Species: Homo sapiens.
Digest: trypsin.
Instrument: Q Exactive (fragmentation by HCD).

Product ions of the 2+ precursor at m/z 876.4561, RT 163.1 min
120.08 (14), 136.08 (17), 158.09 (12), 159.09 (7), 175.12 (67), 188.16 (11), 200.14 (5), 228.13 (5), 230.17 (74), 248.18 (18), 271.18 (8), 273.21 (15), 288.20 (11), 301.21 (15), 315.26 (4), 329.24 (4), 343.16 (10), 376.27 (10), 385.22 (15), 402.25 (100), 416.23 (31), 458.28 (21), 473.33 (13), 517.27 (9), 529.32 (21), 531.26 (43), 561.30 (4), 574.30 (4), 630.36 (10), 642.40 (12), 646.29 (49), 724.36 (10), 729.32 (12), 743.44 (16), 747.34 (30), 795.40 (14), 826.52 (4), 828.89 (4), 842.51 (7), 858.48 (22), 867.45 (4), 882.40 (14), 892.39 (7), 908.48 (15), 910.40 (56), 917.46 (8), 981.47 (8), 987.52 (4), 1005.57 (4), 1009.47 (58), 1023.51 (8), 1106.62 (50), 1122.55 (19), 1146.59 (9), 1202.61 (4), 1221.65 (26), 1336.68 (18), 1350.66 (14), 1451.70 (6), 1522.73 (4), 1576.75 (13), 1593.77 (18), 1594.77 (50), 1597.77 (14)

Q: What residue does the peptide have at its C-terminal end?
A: Arginine, symbol R.

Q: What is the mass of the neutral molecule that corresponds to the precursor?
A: 1750.898 Da, obtained as 2 × (m/z − 1.00728).

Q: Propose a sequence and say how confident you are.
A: [+229.1629]-ADDDTYVILDNLR, 99%

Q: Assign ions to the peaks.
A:
136.08,Imm-Y
158.09,y1-NH3
175.12,y1
200.14,int(NL-CO)
228.13,int(NL)
230.17,tag ion
271.18,y2-NH3
273.21,a1
288.20,y2
301.21,b1
343.16,int(LDN)
385.22,y3-NH3
402.25,y3
416.23,b2
517.27,y4
531.26,b3
630.36,y5
646.29,b4
729.32,b5-H2O
743.44,y6
747.34,b5
842.51,y7
867.45,p-H2O 2+
882.40,a6
892.39,b6-H2O
910.40,b6
981.47,a7
1005.57,y8
1009.47,b7
1106.62,y9
1122.55,b8
1221.65,y10
1336.68,y11
1350.66,b10
1451.70,y12

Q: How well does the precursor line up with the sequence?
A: The theoretical m/z is 876.4543, which gives an error of +2.1 ppm.

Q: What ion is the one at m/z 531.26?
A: m/z 531.26 is due to b3, that is, the first 3 residues (ADD), charge 1+.

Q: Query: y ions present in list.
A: y1, y2, y3, y4, y5, y6, y7, y8, y9, y10, y11 and y12.